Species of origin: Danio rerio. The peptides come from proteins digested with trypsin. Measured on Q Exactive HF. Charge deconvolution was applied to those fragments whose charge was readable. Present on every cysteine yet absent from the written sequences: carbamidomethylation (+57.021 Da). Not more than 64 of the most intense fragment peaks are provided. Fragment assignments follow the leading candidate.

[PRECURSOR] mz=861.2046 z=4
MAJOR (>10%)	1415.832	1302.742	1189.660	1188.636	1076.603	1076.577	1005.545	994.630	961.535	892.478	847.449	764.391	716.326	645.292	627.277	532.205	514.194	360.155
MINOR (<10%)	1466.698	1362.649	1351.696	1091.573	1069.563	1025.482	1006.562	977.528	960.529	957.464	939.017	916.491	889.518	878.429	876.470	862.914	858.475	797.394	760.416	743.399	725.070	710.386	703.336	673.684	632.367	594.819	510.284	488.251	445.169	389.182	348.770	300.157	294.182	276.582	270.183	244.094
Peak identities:
mz,ion
360.155,PFD internal
594.819,y11^2+
632.367,y6
743.399,y7-17
760.416,y7
847.449,y8
858.475,b8-18
960.529,y9
1005.545,b9
1076.577,b10
1091.573,y10
1188.636,y11
1189.660,b11
1302.742,b12
1351.696,y12
1415.832,b13
1466.698,y13
Shortlist:
1. TGHKPELLEALLITTNPFDYPMISQGEVTVK (fairly high)
Elemental formula: C156H249N37O48S
Intensity explained: 49%
Source protein: Myosin heavy chain, fast skeletal muscle (zgc:66156, A0AB32TF38)
Protein positions: 293-323
Protein's organism: Danio rerio
Neutral mass: 3440.789 Da
Specificity: one end was not made by the enzyme